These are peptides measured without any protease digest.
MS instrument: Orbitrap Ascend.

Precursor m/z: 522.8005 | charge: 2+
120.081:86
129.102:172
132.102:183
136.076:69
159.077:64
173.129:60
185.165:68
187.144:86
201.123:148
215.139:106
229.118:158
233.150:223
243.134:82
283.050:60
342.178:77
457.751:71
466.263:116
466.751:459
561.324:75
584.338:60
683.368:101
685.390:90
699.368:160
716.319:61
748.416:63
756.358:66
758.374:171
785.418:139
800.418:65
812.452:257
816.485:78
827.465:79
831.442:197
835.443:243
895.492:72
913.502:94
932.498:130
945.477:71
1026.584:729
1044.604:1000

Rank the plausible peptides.
VENKEVLTL
Certainty: firm

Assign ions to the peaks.
132.102 = y1, 201.123 = a2, 215.139 = y2-H2O, 229.118 = b2, 233.150 = y2, 699.368 = b6, 812.452 = b7, 816.485 = y7, 895.492 = b8-H2O, 913.502 = b8

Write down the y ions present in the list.
y1, y2 and y7.

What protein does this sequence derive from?
SEC23-interacting protein (SEC23IP, Q9Y6Y8), residues 641 to 649.

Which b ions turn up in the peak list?
b2, b6, b7 and b8.